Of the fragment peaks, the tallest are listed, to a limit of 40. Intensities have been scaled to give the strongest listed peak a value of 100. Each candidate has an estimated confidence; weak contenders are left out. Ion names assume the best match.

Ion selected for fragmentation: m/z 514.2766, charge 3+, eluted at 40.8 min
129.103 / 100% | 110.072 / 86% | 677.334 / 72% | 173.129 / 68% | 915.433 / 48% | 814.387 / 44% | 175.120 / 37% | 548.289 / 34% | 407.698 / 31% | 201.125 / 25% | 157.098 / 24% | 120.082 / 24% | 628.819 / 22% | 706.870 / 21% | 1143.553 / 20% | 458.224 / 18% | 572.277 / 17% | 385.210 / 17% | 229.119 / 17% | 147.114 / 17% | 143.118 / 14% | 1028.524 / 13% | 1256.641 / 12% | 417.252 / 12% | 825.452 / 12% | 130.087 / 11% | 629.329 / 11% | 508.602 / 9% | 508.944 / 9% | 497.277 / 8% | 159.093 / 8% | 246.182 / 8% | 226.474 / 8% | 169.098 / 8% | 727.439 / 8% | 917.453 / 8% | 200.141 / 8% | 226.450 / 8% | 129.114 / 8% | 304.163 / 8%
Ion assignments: y1 +R 175.120 | y2 +E 304.163 | y3 +L 417.252 | y4 +M 548.289 | y5 +E 677.334 | y6 +H 814.387 | y6^2 407.698 | y7 +T 915.433 | y7^2 458.224 | y8 +I 1028.524 | y9 +D 1143.553 | y9^2 572.277 | y10 +L 1256.641 | y10^2 628.819 | y12^2 +GV 706.870 | b7 727.439 | b9^2 +HE 497.277 | b2-NH3 169.098 | precursor-NH3^3 508.602 | GV-CO internal 129.103 | GV internal 157.098 | LD-CO internal 201.125 | LD internal 229.119 | GVLD internal 385.210 | imm H 110.072 | imm R 129.114
Proposed peptides:
#1 KGVLDITHEMLER (0.99)
Chemical formula: C66H113N19O21S; Monoisotopic mass: 1539.8079 Da; Precursor neutral mass: 1539.808 Da

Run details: For digestion, trypsin was used. Method used for fragmentation: HCD.